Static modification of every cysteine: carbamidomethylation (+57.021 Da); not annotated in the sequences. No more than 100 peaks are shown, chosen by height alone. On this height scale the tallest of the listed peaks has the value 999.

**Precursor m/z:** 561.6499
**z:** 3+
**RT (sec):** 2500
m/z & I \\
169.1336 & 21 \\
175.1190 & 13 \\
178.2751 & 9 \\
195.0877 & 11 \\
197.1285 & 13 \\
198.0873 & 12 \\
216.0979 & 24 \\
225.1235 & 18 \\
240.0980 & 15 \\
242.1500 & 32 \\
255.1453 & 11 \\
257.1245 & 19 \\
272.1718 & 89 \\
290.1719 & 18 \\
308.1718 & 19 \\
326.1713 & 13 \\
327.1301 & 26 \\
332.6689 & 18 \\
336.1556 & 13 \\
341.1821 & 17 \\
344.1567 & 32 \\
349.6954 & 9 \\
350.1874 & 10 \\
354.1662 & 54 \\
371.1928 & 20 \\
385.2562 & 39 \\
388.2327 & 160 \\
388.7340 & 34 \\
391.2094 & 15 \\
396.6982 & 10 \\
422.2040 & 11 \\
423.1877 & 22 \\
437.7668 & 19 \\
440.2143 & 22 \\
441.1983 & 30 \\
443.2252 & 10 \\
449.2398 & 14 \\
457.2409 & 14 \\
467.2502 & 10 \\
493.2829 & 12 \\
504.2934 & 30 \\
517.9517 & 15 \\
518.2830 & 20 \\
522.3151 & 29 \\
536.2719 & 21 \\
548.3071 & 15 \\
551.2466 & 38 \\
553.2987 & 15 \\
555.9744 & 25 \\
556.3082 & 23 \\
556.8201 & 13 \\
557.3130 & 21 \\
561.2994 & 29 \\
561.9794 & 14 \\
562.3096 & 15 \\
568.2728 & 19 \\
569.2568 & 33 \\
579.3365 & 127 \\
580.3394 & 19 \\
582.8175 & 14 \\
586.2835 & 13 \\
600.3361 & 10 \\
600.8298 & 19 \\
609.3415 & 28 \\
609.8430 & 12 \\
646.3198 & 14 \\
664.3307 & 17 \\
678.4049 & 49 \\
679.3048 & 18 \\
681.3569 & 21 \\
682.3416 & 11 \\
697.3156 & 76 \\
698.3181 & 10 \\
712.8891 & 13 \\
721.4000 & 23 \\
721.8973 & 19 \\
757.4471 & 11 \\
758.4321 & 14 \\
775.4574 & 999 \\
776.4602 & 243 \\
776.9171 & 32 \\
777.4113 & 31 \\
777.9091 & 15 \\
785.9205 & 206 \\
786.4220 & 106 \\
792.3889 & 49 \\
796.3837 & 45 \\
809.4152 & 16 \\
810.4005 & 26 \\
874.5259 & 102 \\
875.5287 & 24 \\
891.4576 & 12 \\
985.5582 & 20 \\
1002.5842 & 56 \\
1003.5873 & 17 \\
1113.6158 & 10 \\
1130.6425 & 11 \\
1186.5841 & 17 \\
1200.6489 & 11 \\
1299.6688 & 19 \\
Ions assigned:
y1 +R	175.1190
y2 +P	272.1718
y3 +I	385.2562
y4 +H	522.3151
y5 +G	579.3365
y5++	290.1719
y6 +V	678.4049
y7 +P	775.4574
y7++	388.2327
y8 +V	874.5259
y8++	437.7668
y9 +Q	1002.5842
y10 +Q	1130.6425
y11++ +S[-18.0106]	600.3361
y13++ +EL	721.4000
b2 +IQ	242.1500
b3 +E	371.1928
b5 +LS[-18.0106]	553.2987
b6 +Q	681.3569
b7 +Q	809.4152
y2-NH3	255.1453
y7-NH3	758.4321
y9-NH3	985.5582
y9-NH3++	493.2829
y10-NH3	1113.6158
y13-NH3++	712.8891
y14-NH3++	776.9171
b2-NH3	225.1235
b3-NH3	354.1662
b4-NH3	467.2502
b5-NH3	536.2719
b6-NH3	664.3307
b7-NH3	792.3889
b8-NH3	891.4576
precursor-NH3+++	555.9744
int(VP-CO)	169.1336
int(GH)	195.0877
int(VP)	197.1285
int(S[-18.0106]Q)	198.0873
int(QQ)	257.1245
int(GHI)	308.1718
int(PVGH)	391.2094
int(QELS[-18.0106])	440.2143
int(PVGHI)	504.2934
y7++ isotope	388.7340
precursor-NH3+++ isotope	556.3082
y5 isotope	580.3394
y13++ isotope	721.8973
y7 isotope	776.4602
y8 isotope	875.5287
y9 isotope	1003.5873
Sequences that fit:
* IQELS[-18.0106]QQVPVGHIPR | 0.65
* IQE[-18.0106]LSQQVPVGHIPR | 0.15
* another sequence or form | 0.20
Localization is not certain.
Neutral mass: 1681.928 Da

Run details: Sample source (organism): Saccharomyces cerevisiae. Proteins were proteolysed with trypsin. MS used: Orbitrap Fusion Lumos.